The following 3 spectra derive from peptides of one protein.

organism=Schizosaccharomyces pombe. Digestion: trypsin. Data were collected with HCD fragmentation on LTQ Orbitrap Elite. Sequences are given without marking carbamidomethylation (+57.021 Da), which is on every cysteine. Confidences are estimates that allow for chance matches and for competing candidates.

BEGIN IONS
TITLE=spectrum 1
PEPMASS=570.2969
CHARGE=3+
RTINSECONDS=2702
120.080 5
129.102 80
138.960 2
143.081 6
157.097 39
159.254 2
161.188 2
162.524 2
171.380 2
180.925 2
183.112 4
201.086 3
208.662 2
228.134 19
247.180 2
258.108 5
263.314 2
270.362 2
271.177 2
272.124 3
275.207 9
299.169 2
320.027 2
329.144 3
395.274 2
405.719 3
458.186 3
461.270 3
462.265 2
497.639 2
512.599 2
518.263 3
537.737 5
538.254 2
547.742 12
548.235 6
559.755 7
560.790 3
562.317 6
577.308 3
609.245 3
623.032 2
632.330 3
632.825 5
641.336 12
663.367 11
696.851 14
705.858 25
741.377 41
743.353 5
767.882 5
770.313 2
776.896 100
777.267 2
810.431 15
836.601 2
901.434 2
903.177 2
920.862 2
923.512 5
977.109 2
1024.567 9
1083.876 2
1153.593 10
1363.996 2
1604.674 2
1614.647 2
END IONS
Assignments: 275.207 (y2 +KK); 461.270 (y4 +AD); 562.317 (y5 +T); 663.367 (y6 +T); 810.431 (y7 +F); 405.719 (y7^2+); 923.512 (y8 +L); 462.265 (y8^2+); 1024.567 (y9 +T); 1153.593 (y10 +E); 577.308 (y10^2+); 641.336 (y11^2+ +Q); 705.858 (y12^2+ +E); 741.377 (y13^2+ +A); 776.896 (y14^2+ +A); 518.263 (y14^3+); 157.097 (b2 +GV); 228.134 (b3 +A); 299.169 (b4 +A); 632.330 (y11-H2O^2+); 632.825 (y11-NH3^2+); 696.851 (y12-H2O^2+); 767.882 (y14-H2O^2+); 538.254 (b6-H2O); 129.102 (a2); 271.177 (a4); 143.081 (AA internal); 201.086 (AE internal); 258.108 (EQ internal); 272.124 (AAE internal); 329.144 (AEQ internal); 458.186 (AEQE internal); 120.080 (immonium F)
ID: GVAAEQETLFTTADKK (0.99)

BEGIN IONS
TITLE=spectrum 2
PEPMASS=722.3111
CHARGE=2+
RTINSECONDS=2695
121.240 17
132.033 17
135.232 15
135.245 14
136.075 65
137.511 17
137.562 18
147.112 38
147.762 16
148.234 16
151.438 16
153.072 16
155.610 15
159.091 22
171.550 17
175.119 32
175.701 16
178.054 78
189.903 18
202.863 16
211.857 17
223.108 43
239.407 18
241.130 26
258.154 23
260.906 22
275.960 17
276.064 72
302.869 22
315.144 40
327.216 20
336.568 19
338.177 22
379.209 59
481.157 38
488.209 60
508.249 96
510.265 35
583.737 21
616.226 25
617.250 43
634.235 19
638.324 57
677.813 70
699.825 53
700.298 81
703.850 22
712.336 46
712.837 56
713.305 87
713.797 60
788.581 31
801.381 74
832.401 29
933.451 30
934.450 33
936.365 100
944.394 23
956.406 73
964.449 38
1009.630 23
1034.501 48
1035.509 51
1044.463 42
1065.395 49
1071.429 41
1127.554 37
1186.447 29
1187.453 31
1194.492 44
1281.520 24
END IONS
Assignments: 175.119 (y1 +R); 379.209 (y3 +FG); 508.249 (y4 +E); 956.406 (y8); 1071.429 (y9 +D); 1186.447 (y10 +D); 258.154 (b2 +TR); 488.209 (b4 +DD); 617.250 (b5 +E); 936.365 (b8 +GFD); 1065.395 (b9 +E); 241.130 (b2-NH3); 713.305 (prec-H2O^2+); 713.797 (prec-NH3^2+); 1187.453 (y10 M+1)
ID: TRDDEGFDEFGR (0.99)

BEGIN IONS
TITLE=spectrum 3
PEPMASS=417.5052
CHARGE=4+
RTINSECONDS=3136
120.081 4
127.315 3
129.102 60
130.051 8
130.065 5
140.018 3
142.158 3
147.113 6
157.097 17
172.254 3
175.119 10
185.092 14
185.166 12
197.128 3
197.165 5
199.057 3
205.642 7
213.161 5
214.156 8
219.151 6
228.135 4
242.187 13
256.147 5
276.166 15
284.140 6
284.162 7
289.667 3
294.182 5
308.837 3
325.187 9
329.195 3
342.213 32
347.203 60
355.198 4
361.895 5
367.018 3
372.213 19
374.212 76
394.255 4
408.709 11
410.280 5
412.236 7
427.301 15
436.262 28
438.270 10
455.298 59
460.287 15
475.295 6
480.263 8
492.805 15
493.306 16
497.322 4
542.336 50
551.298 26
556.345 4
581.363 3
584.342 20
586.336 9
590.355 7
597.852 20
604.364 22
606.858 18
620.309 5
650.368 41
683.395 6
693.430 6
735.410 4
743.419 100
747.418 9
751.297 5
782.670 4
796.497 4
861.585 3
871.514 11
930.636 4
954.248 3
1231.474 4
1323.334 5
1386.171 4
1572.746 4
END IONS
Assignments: 175.119 (y1 +R); 276.166 (y2 +T); 347.203 (y3 +A); 460.287 (y4 +I); 743.419 (y6 +PW); 372.213 (y6^2+); 871.514 (y7 +K); 436.262 (y7^2+); 492.805 (y8^2+ +L); 542.336 (y9^2+ +V); 361.895 (y9^3+); 606.858 (y10^2+ +E); 342.213 (b3 +KVN); 455.298 (b4 +I); 584.342 (b5 +E); 796.497 (b7 +VL); 604.364 (b10^2+ +KPW); 329.195 (y3-H2O); 597.852 (y10-H2O^2+); 325.187 (b3-NH3); 438.270 (b4-NH3); 284.162 (b5-NH3^2+); 427.301 (a4); 556.345 (a5); 185.166 (VL-CO internal); 213.161 (VL internal); 228.135 (NI internal); 242.187 (LK internal); 284.140 (PW internal); 412.236 (KPW internal); 493.306 (y8^2+ M+1)
ID: KVNIEVLKPWIATR (0.99)

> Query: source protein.
PWI domain-containing protein C825.05c (SPCC825.05c, Q9USH5).

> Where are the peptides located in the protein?
GVAAEQETLFTTADKK (7-22), KVNIEVLKPWIATR (41-54), TRDDEGFDEFGR (254-265).

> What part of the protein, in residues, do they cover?
Coverage: 42 of 301 residues, 14%.